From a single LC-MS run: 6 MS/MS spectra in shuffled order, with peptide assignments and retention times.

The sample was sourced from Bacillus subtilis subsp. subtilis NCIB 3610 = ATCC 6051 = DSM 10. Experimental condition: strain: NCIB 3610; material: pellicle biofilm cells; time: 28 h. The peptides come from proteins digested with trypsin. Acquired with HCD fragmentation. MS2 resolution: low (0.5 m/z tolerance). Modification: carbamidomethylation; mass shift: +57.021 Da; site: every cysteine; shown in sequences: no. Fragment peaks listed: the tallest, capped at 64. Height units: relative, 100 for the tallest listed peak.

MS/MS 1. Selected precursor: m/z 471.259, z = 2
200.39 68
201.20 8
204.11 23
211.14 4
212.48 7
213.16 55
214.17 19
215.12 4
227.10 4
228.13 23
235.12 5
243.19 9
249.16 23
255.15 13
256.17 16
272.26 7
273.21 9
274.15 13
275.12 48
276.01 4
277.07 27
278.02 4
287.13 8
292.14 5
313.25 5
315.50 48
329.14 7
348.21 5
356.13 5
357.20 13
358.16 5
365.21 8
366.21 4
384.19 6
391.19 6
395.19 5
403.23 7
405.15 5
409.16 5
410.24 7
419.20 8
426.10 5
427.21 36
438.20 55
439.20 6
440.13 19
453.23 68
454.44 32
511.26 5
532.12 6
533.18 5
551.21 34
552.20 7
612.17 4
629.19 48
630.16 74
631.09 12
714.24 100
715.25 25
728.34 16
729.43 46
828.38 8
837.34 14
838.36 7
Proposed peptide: NIYLYAGK
Probability: 98%
Identified fragments:
200.39 68 ?
201.20 8 ?
204.11 23 y2
211.14 4 b2-NH3
212.48 7 ?
213.16 55 ?
214.17 19 ?
215.12 4 ?
227.10 4 ?
228.13 23 b2
235.12 5 ?
243.19 9 ?
249.16 23 ?
255.15 13 ?
256.17 16 ?
272.26 7 ?
273.21 9 ?
274.15 13 ?
275.12 48 y3
276.01 4 ?
277.07 27 ?
278.02 4 ?
287.13 8 ?
292.14 5 ?
313.25 5 ?
315.50 48 ?
329.14 7 ?
348.21 5 ?
356.13 5 ?
357.20 13 ?
358.16 5 ?
365.21 8 ?
366.21 4 ?
384.19 6 ?
391.19 6 b3
395.19 5 ?
403.23 7 ?
405.15 5 ?
409.16 5 ?
410.24 7 ?
419.20 8 ?
426.10 5 ?
427.21 36 ?
438.20 55 y4
439.20 6 y4 13C
440.13 19 ?
453.23 68 ?
454.44 32 ?
511.26 5 ?
532.12 6 ?
533.18 5 ?
551.21 34 y5
552.20 7 y5 13C
612.17 4 ?
629.19 48 ?
630.16 74 ?
631.09 12 ?
714.24 100 y6
715.25 25 y6 13C
728.34 16 ?
729.43 46 ?
828.38 8 ?
837.34 14 ?
838.36 7 ?
Recorded at 31.4 min

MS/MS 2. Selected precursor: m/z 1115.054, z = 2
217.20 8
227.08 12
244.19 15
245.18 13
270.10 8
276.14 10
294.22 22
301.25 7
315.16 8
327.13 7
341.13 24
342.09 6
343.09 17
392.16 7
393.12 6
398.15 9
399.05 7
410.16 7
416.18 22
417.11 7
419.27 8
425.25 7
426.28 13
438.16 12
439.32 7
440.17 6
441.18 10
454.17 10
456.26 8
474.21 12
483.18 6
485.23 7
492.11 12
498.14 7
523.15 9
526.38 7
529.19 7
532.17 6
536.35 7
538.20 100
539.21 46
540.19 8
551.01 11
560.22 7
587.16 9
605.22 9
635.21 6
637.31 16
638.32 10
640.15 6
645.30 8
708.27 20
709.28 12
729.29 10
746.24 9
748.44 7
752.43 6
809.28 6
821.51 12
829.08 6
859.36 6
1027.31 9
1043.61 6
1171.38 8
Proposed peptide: ESSGMIFGEENNLIAVPFFK
Probability: 99%
Identified fragments:
217.20 8 ?
227.08 12 ?
244.19 15 ?
245.18 13 ?
270.10 8 ?
276.14 10 y2-H2O or a3
294.22 22 y2
301.25 7 ?
315.16 8 ?
327.13 7 ?
341.13 24 ?
342.09 6 ?
343.09 17 b4-H2O
392.16 7 ?
393.12 6 ?
398.15 9 ?
399.05 7 ?
410.16 7 ?
416.18 22 ?
417.11 7 ?
419.27 8 ?
425.25 7 ?
426.28 13 ?
438.16 12 ?
439.32 7 ?
440.17 6 ?
441.18 10 y3
454.17 10 ?
456.26 8 ?
474.21 12 b5-H2O
483.18 6 ?
485.23 7 ?
492.11 12 b5
498.14 7 ?
523.15 9 ?
526.38 7 ?
529.19 7 ?
532.17 6 ?
536.35 7 ?
538.20 100 y4
539.21 46 y4 13C
540.19 8 ?
551.01 11 ?
560.22 7 ?
587.16 9 b6-H2O
605.22 9 b6
635.21 6 ?
637.31 16 y5
638.32 10 ?
640.15 6 ?
645.30 8 ?
708.27 20 y6
709.28 12 y6 13C
729.29 10 ?
746.24 9 ?
748.44 7 ?
752.43 6 ?
809.28 6 b8
821.51 12 y7
829.08 6 ?
859.36 6 ?
1027.31 9 ?
1043.61 6 ?
1171.38 8 ?
Recorded at 65.1 min

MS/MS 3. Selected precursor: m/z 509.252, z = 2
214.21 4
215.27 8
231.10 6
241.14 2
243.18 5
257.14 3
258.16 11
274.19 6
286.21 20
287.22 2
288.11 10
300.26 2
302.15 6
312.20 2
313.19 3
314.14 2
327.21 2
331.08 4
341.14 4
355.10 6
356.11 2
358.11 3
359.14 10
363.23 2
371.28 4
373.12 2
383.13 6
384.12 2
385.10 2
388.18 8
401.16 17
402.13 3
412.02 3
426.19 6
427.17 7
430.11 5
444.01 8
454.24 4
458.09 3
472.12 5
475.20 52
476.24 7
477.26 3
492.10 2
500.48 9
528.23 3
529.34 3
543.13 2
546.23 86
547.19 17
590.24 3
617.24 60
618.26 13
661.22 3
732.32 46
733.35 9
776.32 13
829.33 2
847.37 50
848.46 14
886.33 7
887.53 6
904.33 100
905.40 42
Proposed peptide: LGDDAASNVR
Probability: 99%
Identified fragments:
214.21 4 ?
215.27 8 ?
231.10 6 ?
241.14 2 ?
243.18 5 ?
257.14 3 y2-NH3
258.16 11 a3
274.19 6 y2
286.21 20 b3
287.22 2 ?
288.11 10 ?
300.26 2 ?
302.15 6 ?
312.20 2 ?
313.19 3 ?
314.14 2 ?
327.21 2 ?
331.08 4 ?
341.14 4 ?
355.10 6 ?
356.11 2 ?
358.11 3 ?
359.14 10 ?
363.23 2 ?
371.28 4 ?
373.12 2 a4
383.13 6 b4-H2O
384.12 2 ?
385.10 2 ?
388.18 8 y3
401.16 17 b4
402.13 3 b4 13C
412.02 3 ?
426.19 6 ?
427.17 7 ?
430.11 5 ?
444.01 8 ?
454.24 4 b5-H2O
458.09 3 ?
472.12 5 b5
475.20 52 y4
476.24 7 y4 13C
477.26 3 ?
492.10 2 ?
500.48 9 p-H2O++
528.23 3 y5-H2O
529.34 3 ?
543.13 2 b6
546.23 86 y5
547.19 17 y5 13C
590.24 3 ?
617.24 60 y6
618.26 13 y6 13C
661.22 3 ?
732.32 46 y7
733.35 9 y7 13C
776.32 13 ?
829.33 2 y8-H2O
847.37 50 y8
848.46 14 y8 13C
886.33 7 y9-H2O
887.53 6 ?
904.33 100 y9
905.40 42 y9 13C
Recorded at 19.3 min

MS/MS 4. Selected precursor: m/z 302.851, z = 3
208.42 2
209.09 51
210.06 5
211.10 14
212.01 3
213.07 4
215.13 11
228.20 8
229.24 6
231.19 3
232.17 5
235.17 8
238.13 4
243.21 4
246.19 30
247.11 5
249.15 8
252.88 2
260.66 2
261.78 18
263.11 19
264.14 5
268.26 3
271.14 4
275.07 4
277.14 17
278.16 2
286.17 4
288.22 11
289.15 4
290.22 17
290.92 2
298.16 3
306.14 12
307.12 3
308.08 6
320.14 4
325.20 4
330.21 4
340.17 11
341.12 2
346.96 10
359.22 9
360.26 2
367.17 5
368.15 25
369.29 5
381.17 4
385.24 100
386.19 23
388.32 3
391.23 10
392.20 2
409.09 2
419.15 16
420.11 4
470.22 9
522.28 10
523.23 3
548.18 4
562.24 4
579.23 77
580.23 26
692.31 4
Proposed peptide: AHPLEIVK
Probability: 98%
Identified fragments:
208.42 2 ?
209.09 51 b2
210.06 5 ?
211.10 14 ?
212.01 3 ?
213.07 4 ?
215.13 11 ?
228.20 8 y2-H2O
229.24 6 ?
231.19 3 ?
232.17 5 ?
235.17 8 ?
238.13 4 ?
243.21 4 ?
246.19 30 y2
247.11 5 ?
249.15 8 ?
252.88 2 ?
260.66 2 ?
261.78 18 ?
263.11 19 ?
264.14 5 ?
268.26 3 ?
271.14 4 ?
275.07 4 ?
277.14 17 ?
278.16 2 ?
286.17 4 ?
288.22 11 b3-H2O
289.15 4 ?
290.22 17 ?
290.92 2 ?
298.16 3 ?
306.14 12 b3
307.12 3 ?
308.08 6 ?
320.14 4 ?
325.20 4 ?
330.21 4 ?
340.17 11 ?
341.12 2 ?
346.96 10 ?
359.22 9 y3
360.26 2 y3 13C
367.17 5 ?
368.15 25 ?
369.29 5 ?
381.17 4 ?
385.24 100 ?
386.19 23 ?
388.32 3 ?
391.23 10 ?
392.20 2 ?
409.09 2 ?
419.15 16 b4
420.11 4 b4 13C
470.22 9 ?
522.28 10 ?
523.23 3 ?
548.18 4 b5
562.24 4 ?
579.23 77 ?
580.23 26 ?
692.31 4 ?
Recorded at 25.2 min

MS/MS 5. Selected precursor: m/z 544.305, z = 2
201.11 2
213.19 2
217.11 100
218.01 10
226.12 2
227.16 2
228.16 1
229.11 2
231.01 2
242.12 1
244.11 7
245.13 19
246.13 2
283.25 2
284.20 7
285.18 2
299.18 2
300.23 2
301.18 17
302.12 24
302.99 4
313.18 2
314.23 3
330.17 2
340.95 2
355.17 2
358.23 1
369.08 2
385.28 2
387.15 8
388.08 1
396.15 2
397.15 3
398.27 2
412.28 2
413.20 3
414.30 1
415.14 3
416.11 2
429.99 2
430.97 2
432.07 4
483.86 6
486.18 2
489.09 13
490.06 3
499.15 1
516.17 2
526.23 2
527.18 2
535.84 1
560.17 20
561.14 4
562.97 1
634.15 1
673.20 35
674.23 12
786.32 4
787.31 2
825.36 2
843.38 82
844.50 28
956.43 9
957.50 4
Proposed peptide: MIGILAGMGPK
Probability: 99%
Identified fragments:
201.11 2 ?
213.19 2 ?
217.11 100 a2
218.01 10 ?
226.12 2 y2-H2O
227.16 2 ?
228.16 1 ?
229.11 2 ?
231.01 2 ?
242.12 1 ?
244.11 7 y2
245.13 19 b2
246.13 2 ?
283.25 2 ?
284.20 7 ?
285.18 2 ?
299.18 2 ?
300.23 2 ?
301.18 17 y3
302.12 24 b3
302.99 4 ?
313.18 2 ?
314.23 3 ?
330.17 2 ?
340.95 2 ?
355.17 2 ?
358.23 1 ?
369.08 2 ?
385.28 2 ?
387.15 8 a4
388.08 1 ?
396.15 2 ?
397.15 3 b4-H2O
398.27 2 ?
412.28 2 ?
413.20 3 ?
414.30 1 ?
415.14 3 ?
416.11 2 ?
429.99 2 ?
430.97 2 ?
432.07 4 y4
483.86 6 ?
486.18 2 ?
489.09 13 y5
490.06 3 y5 13C
499.15 1 ?
516.17 2 ?
526.23 2 ?
527.18 2 ?
535.84 1 ?
560.17 20 y6
561.14 4 y6 13C
562.97 1 ?
634.15 1 ?
673.20 35 y7
674.23 12 y7 13C
786.32 4 y8
787.31 2 ?
825.36 2 y9-H2O
843.38 82 y9
844.50 28 y9 13C
956.43 9 y10
957.50 4 y10 13C
Recorded at 46.9 min

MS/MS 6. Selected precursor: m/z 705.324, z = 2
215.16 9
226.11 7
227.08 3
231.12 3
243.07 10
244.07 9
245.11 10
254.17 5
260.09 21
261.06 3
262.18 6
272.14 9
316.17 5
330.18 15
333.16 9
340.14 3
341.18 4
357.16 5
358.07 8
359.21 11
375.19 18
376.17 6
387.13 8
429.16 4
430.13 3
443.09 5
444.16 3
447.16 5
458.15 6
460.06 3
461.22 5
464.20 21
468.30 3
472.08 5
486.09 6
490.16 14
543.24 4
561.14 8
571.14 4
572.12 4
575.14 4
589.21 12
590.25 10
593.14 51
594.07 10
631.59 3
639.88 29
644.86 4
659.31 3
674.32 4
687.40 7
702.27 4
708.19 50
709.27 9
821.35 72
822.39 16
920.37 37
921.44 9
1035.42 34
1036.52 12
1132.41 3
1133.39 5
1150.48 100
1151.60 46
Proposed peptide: MKDDVIDEMASR
Probability: 99%
Identified fragments:
215.16 9 ?
226.11 7 ?
227.08 3 ?
231.12 3 ?
243.07 10 b2-NH3
244.07 9 ?
245.11 10 y2-NH3
254.17 5 ?
260.09 21 b2
261.06 3 ?
262.18 6 y2
272.14 9 ?
316.17 5 y3-NH3
330.18 15 ?
333.16 9 y3
340.14 3 ?
341.18 4 ?
357.16 5 b3-H2O
358.07 8 b3-NH3
359.21 11 ?
375.19 18 b3
376.17 6 b3 13C
387.13 8 ?
429.16 4 ?
430.13 3 ?
443.09 5 ?
444.16 3 ?
447.16 5 y4-NH3
458.15 6 ?
460.06 3 ?
461.22 5 ?
464.20 21 y4
468.30 3 ?
472.08 5 b4-H2O
486.09 6 ?
490.16 14 b4
543.24 4 ?
561.14 8 a5
571.14 4 b5-H2O
572.12 4 ?
575.14 4 ?
589.21 12 b5
590.25 10 ?
593.14 51 y5
594.07 10 y5 13C
631.59 3 ?
639.88 29 y11++
644.86 4 ?
659.31 3 ?
674.32 4 a6
687.40 7 ?
702.27 4 b6
708.19 50 y6
709.27 9 y6 13C
821.35 72 y7
822.39 16 y7 13C
920.37 37 y8
921.44 9 y8 13C
1035.42 34 y9
1036.52 12 y9 13C
1132.41 3 y10-H2O
1133.39 5 y10-NH3
1150.48 100 y10
1151.60 46 y10 13C
Recorded at 31.9 min